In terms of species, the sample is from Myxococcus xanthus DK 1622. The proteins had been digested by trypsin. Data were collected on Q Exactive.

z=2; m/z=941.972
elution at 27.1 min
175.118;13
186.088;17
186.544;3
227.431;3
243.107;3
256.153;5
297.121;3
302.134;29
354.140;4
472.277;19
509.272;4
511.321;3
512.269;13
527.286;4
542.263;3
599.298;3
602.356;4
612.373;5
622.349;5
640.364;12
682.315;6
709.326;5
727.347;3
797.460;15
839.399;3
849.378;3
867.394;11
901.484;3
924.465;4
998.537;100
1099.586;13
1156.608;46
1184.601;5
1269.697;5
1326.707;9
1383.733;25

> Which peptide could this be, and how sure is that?
GQGGAEGGLGTPGGGGAGTGVLR (99%)

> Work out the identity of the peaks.
y12	998.54
y14	1156.61
y17	1383.73
b2	186.09
y1	175.12
y13	1099.59
b11-H2O	867.39
y16	1326.71
b9-H2O	709.33
y15	1269.70
b5-NH3	354.14
y6	602.36
b3	243.11
y11	901.48
b9	727.35

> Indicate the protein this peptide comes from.
Lipoprotein (MXAN_0756, Q1DEA0), residues 325 to 347.

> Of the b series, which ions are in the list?
b2, b3 and b9.

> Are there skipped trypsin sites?
None were missed.

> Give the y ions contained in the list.
y1, y6, y11, y12, y13, y14, y15, y16 and y17.